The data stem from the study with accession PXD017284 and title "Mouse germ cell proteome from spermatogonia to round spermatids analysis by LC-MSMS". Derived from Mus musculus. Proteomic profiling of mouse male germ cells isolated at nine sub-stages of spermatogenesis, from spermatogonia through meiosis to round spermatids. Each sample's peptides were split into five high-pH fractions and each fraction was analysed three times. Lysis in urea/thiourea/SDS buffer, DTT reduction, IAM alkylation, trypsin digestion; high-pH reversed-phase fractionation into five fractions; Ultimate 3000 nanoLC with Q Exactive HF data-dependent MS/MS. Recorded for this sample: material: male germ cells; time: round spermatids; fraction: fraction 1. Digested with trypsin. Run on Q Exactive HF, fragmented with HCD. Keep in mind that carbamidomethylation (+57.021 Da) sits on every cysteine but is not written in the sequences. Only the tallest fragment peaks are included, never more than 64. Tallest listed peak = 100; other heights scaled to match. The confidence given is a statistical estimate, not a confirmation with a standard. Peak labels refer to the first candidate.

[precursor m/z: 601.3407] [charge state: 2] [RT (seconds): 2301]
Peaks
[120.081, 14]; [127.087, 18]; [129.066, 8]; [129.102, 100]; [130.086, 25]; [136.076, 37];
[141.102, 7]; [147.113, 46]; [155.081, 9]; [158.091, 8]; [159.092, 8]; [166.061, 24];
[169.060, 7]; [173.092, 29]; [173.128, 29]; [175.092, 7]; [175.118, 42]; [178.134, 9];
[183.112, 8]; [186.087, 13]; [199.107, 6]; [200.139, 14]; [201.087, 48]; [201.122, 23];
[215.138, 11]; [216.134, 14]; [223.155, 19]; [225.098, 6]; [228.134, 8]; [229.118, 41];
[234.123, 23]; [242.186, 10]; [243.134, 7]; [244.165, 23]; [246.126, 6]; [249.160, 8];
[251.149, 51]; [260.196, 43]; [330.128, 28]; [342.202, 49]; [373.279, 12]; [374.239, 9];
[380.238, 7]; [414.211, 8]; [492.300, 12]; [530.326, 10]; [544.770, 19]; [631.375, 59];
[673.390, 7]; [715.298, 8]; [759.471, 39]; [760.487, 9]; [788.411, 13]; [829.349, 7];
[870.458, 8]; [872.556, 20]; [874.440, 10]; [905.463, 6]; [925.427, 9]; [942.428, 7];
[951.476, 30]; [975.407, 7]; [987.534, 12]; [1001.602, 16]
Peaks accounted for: y1-17 (158.091), a2 (173.092), y1 (175.118), b2 (201.087), b3 (330.128), y6^2 (380.238), y8-18^2 (492.300), y4 (530.326), y5 (631.375), y6 (759.471), y7 (872.556), y8 (1001.602)
Assignment: AEELKTELLR (very strong)
Modifications: none
Chemical formula: C52H92N14O18
Calculated monoisotopic mass: 1200.6714 Da
Share of listed intensity explained: 26%
Bond coverage: 6 of 9
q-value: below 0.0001
From protein: STAM-binding protein (Stambp, Q9CQ26)
Organism: Mus musculus
Stretches of unproven order: A1-E2, E7-L9